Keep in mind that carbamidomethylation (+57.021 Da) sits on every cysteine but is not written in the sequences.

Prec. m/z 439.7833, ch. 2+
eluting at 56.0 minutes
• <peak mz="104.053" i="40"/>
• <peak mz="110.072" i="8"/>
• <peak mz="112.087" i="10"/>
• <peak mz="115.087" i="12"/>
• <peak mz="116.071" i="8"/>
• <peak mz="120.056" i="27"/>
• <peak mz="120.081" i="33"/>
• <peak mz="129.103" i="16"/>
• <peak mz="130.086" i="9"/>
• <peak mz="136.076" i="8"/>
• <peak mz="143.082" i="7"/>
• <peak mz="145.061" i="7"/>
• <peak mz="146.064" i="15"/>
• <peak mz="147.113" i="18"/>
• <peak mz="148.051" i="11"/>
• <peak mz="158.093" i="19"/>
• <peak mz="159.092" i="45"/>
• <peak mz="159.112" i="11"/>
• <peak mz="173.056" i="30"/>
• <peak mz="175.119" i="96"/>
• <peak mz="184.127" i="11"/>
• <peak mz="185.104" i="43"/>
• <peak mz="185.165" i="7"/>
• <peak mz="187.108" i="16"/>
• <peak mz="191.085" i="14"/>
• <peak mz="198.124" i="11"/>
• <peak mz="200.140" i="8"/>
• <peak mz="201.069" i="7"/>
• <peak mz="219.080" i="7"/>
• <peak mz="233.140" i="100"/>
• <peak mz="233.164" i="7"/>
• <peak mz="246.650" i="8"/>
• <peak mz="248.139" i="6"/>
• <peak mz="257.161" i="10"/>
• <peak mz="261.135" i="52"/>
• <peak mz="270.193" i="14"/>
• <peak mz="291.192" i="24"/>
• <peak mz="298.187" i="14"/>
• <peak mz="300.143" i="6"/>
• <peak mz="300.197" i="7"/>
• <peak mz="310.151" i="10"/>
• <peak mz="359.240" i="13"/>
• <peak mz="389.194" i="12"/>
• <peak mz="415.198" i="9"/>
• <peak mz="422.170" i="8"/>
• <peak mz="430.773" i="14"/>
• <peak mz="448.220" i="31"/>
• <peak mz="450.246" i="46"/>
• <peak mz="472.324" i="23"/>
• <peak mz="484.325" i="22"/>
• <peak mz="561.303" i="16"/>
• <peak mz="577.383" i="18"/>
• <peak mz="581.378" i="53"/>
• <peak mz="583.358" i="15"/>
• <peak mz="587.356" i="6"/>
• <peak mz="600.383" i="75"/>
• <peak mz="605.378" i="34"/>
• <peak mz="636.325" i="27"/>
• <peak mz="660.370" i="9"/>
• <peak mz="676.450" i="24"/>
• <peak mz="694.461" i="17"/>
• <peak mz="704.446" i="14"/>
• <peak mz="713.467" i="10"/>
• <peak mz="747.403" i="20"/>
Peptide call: (+27.99)-RLPPIVR
Estimated confidence: 80%
Measured neutral mass: 877.552 Da
Annotated peaks: Imm-R-NH3 at 112.09 | y1-NH3 at 158.09 | y1 at 175.12 | b1 at 185.10 | b4^2 at 246.65 | y2-NH3 at 257.16 | a2 at 270.19 | y5^2 at 291.19 | b2 at 298.19 | parent-H2O^2 at 430.77 | y4 at 484.33 | a5 at 577.38 | y5 at 581.38 | b5 at 605.38 | a6 at 676.45 | y6 at 694.46 | b6 at 704.45

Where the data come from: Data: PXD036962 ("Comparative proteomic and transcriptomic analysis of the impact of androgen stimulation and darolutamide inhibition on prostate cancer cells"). Sample origin: Homo sapiens. Experimental condition: strain: VCaP; material: prostate cancer cell line. The peptides come from proteins digested with trypsin. Mass spectrometer: Q Exactive Plus. Fragmentation method: HCD.